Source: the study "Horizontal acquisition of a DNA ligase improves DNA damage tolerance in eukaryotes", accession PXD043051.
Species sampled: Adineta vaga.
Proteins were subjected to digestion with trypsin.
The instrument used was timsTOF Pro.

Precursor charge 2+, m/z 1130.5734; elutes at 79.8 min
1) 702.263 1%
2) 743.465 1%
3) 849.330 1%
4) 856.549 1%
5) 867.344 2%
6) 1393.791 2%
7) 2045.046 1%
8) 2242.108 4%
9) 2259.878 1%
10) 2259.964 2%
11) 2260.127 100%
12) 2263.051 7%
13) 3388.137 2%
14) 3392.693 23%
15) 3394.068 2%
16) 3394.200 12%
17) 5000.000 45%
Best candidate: SQSSNDTFPTAMHIAAVLELK, 60%
Fragment matches:
1) 702.263 1% "b7-H2O"
2) 743.465 1% "y7"
3) 849.330 1% "b8-H2O"
4) 856.549 1% "y8"
5) 867.344 2% "b8"
6) 1393.791 2% "y13"
7) 2045.046 1% "y19"
8) 2242.108 4% "n/a"
9) 2259.878 1% "n/a"
10) 2259.964 2% "n/a"
11) 2260.127 100% "parent"
12) 2263.051 7% "n/a"
13) 3388.137 2% "n/a"
14) 3392.693 23% "n/a"
15) 3394.068 2% "n/a"
16) 3394.200 12% "n/a"
17) 5000.000 45% "n/a"